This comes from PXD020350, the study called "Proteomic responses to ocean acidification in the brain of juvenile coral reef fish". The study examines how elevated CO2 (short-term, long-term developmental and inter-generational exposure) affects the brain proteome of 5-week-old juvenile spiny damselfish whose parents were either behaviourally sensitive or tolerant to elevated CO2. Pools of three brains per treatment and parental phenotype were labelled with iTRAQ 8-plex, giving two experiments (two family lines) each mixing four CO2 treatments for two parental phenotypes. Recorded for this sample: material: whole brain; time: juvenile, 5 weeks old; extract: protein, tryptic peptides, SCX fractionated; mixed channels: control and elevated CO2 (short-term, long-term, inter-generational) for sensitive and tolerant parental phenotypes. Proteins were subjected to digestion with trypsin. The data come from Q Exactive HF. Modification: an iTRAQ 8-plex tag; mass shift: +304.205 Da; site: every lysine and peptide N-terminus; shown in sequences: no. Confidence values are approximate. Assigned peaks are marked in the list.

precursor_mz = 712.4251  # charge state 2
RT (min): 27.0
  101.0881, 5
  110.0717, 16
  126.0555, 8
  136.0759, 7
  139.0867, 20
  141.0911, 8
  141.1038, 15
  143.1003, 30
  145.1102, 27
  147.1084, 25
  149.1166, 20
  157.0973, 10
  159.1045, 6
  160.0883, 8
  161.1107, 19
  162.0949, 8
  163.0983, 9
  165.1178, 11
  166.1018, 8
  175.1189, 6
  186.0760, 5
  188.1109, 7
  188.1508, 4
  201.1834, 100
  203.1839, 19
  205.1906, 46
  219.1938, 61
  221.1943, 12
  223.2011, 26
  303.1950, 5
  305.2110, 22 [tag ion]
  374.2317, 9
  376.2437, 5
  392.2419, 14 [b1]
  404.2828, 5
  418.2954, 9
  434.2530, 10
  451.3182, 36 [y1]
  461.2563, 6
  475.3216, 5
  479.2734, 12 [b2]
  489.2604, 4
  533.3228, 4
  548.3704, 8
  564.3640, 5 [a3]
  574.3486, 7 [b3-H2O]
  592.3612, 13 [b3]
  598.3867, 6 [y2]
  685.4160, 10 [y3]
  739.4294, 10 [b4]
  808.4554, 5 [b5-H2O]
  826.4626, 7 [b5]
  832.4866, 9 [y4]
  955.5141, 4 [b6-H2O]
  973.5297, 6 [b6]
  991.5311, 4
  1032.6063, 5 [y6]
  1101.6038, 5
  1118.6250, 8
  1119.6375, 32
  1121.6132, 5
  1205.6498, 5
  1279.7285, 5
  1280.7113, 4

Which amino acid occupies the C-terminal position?
Lysine [K].

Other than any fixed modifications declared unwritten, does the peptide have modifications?
None to report.

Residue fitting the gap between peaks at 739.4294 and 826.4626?
The gap comes to 87.0332. The residue that fits is serine (S), residue mass 87.0320.

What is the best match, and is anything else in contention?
{"SSIFSFK": "very strong, 99%"}

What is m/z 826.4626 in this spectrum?
That's b5 at m/z 826.4626, in other words the first 5 residues (SSIFS), charge 1+.

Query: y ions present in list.
y1, y2, y3, y4 and y6.